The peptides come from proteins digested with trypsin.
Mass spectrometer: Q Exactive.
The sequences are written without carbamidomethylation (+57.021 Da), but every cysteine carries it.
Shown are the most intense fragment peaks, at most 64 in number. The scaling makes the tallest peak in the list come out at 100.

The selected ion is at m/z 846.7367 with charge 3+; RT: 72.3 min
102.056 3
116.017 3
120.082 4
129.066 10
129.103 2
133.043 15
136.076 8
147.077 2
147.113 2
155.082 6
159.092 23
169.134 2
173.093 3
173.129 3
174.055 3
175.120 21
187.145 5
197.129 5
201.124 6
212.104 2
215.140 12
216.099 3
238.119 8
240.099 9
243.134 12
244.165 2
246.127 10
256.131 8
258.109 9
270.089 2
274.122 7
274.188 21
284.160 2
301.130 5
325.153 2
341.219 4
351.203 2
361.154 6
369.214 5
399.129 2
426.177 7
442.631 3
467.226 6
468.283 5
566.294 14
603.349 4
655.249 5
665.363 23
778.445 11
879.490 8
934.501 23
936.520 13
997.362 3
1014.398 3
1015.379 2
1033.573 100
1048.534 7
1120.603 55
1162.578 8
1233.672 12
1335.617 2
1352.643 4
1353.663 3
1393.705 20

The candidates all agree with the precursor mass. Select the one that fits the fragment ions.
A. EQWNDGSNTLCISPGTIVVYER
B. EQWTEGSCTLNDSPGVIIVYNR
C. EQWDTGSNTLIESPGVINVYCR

Option A. b and y ions that find a matching peak: 12 for A, 2 for B and 2 for C.

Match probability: 99%
Annotated peaks:
175.120,y1
467.226,y3
566.294,y4
665.363,y5
778.445,y6
879.490,y7
936.520,y8
1033.573,y9
1120.603,y10
1233.672,y11
1393.705,y12
258.109,b2
240.099,b2-H2O
426.177,b3-H2O
655.249,b5-H2O
1014.398,b9-H2O
1015.379,b9-NH3
102.056,a1
155.082,int(PG)
173.129,int(IS-CO)
187.145,int(TL-CO)
197.129,int(TL-H2O)
201.124,int(IS)
215.140,int(TL)
216.099,int(NT)
238.119,int(PGT-H2O)
246.127,int(LC-CO)
256.131,int(PGT)
274.122,int(LC)
301.130,int(WN)
361.154,int(CIS)
369.214,int(PGTI)
468.283,int(PGTIV)
133.043,imm. C(cam)
136.076,imm. Y
159.092,imm. W